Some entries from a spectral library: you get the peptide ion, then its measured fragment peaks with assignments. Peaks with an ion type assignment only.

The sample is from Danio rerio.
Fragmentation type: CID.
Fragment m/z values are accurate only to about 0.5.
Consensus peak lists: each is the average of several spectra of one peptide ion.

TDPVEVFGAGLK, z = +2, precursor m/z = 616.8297
317.20;3 <y3>
413.20;2 <b4>
445.40;5 <y5>
508.80;100 <y10++>
542.20;4 <b5>
592.40;5 <y6>
641.40;5 <b6>
691.40;7 <y7>
788.40;3 <b7>
820.40;11 <y8>
845.40;1 <b8>
973.40;1 <b10>
1016.60;9 <y10>
Confidence in the match: firm, 99%

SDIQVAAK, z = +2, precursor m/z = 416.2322
147.00;5 <y1>
175.00;8 <a2>
203.00;28 <b2>
218.00;14 <y2>
289.20;13 <y3>
315.20;25 <y6++>
388.20;34 <y4>
389.20;8 <y4 13C>
407.20;41 <precursor-H2O++>
426.20;8 <b4-H2O>
444.20;8 <b4>
516.40;42 <y5>
517.40;11 <y5 13C>
526.20;5 <b5-NH3>
543.20;7 <b5>
614.20;17 <b6>
629.40;100 <y6>
630.40;28 <y6 13C>
667.40;3 <b7-H2O>
685.40;14 <b7>
686.40;4 <b7 13C>
744.40;3 <y7>
Confidence in the match: firm, 99%

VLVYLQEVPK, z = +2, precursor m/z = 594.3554
185.00;12 <a2>
213.00;27 <b2>
244.00;57 <y2>
312.20;24 <b3>
343.20;25 <y3>
472.20;21 <y4>
475.20;13 <b4>
488.40;38 <y8++>
585.40;16 <precursor-H2O++>
588.40;30 <b5>
600.40;26 <y5>
713.40;38 <y6>
714.40;18 <y6 13C>
716.40;19 <b6>
845.40;30 <b7>
846.40;15 <b7 13C>
876.40;89 <y7>
877.40;43 <y7 13C>
926.40;8 <b8-H2O>
944.60;100 <b8>
945.40;56 <b8 13C>
975.60;77 <y8>
976.60;45 <y8 13C>
1041.60;11 <b9>
Confidence in the match: firm, 99%